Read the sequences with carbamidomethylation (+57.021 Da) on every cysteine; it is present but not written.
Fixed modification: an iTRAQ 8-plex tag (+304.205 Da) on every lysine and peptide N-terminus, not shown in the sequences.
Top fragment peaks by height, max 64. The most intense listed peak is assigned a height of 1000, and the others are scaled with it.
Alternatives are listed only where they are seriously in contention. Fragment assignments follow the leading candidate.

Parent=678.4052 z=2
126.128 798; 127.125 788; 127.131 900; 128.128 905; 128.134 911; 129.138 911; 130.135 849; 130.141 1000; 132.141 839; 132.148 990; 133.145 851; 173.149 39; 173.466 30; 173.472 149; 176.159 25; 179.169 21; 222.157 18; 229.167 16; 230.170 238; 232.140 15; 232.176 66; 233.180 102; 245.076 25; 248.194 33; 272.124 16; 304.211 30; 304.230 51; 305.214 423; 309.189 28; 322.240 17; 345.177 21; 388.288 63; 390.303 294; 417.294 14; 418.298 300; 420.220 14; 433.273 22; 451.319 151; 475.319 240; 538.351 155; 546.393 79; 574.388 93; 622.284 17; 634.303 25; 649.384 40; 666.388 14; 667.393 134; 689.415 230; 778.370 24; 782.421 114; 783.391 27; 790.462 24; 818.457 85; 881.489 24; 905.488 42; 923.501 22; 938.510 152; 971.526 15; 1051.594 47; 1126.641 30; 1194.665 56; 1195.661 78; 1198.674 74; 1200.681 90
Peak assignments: y1 = 451.319 | y2 = 538.351 | y3 = 667.393 | y4 = 782.421 | y5 = 881.489 | y6 = 938.510 | b1 = 418.298 | b2 = 475.319 | b3 = 574.388 | b4 = 689.415 | b5 = 818.457 | b6 = 905.488 | y3-H2O = 649.384 | a1 = 390.303 | a3 = 546.393 | a5 = 790.462 | whole tag = 305.214
What it could be:
  IGVDESK [very strong, 99%]
Modified residues: only the fixed ones; Chemical formula: C45[13C]14H102N14[15N]2O19; Calculated monoisotopic mass: 1354.7918 Da; Error: +3.0 ppm; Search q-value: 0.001; From protein: Glycine--tRNA ligase 1, mitochondrial (GRS1, P38088); Protein's organism: Saccharomyces cerevisiae; Residues the ladder does not order: none

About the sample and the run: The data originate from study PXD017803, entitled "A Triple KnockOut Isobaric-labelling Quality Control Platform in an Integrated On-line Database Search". Sample organism: Saccharomyces cerevisiae. Proteins were digested with trypsin. Fragmented by HCD.